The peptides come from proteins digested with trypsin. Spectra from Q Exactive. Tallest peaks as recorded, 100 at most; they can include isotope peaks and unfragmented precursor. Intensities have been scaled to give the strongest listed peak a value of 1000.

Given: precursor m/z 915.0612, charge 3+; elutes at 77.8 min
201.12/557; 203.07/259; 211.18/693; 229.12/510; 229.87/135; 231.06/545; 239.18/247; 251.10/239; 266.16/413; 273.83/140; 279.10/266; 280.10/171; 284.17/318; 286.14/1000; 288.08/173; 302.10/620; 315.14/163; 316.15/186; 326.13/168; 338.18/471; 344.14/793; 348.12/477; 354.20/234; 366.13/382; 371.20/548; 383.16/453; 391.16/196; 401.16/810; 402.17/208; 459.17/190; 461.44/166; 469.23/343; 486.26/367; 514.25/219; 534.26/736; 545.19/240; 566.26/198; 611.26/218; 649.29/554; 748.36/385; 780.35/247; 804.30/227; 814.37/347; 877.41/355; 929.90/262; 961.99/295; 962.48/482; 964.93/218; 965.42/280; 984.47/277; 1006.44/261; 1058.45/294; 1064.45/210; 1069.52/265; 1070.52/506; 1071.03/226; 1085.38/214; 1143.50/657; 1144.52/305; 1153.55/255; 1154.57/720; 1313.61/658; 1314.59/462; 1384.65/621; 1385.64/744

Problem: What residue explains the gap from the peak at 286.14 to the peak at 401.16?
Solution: The gap is 115.02, which matches aspartate (D), residue mass 115.03.

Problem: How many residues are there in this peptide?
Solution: Residue count: 25.

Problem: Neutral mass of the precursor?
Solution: The m/z less the proton mass (1.00728), all multiplied by 3, is 2742.162 Da.

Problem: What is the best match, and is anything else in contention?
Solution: GLDDLDADADDGWAGLHEEVDYSEK[Label:13C(6)15N(2)]
Match confidence: confident, 99%

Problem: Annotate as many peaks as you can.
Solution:
- 266.16: y2-H2O
- 284.17: y2
- 286.14: b3
- 288.08: internal DDG
- 302.10: internal DAD
- 316.15: y5-H2O 2+
- 344.14: internal LDD
- 348.12: internal DYS-H2O
- 366.13: internal DYS
- 371.20: y3
- 383.16: b4-H2O
- 401.16: b4
- 402.17: b4 isotope
- 459.17: internal DDLD
- 486.26: a5
- 514.25: b5
- 534.26: y4
- 611.26: b6-H2O
- 649.29: y5
- 748.36: y6
- 814.37: y14 2+
- 877.41: y7
- 964.93: y17 2+
- 1006.44: y8
- 1143.50: y9
- 1313.61: y11
- 1384.65: y12
- 1385.64: y12 isotope